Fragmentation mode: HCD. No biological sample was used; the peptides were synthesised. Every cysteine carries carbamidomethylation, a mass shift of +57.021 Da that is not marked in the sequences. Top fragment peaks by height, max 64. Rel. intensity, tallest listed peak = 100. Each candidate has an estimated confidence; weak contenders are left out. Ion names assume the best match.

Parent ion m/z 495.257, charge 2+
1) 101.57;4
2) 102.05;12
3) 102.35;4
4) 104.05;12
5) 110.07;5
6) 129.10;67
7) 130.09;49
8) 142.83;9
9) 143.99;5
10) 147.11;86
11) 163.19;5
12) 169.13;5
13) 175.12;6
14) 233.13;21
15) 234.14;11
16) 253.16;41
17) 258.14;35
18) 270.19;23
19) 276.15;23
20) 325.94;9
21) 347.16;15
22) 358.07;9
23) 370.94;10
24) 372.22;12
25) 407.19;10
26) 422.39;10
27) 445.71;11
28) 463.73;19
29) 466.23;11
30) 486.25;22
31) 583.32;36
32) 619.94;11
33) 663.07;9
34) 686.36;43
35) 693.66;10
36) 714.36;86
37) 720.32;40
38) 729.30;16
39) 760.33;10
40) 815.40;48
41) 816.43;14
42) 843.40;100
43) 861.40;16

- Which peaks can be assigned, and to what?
  147.11 is y1, 276.15 is y2, 407.19 is y3, 720.32 is y6, 270.19 is b2, 583.32 is b5, 714.36 is b6, 843.40 is b7, 129.10 is y1-H2O, 130.09 is y1-NH3, 258.14 is y2-H2O, 253.16 is b2-NH3, 686.36 is a6, 815.40 is a7, 486.25 is p-H2O++, 102.05 is immonium E, 104.05 is immonium M

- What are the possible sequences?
  LRPESMEK
Posterior probability: 0.95

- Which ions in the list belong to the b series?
  b2, b5, b6 and b7.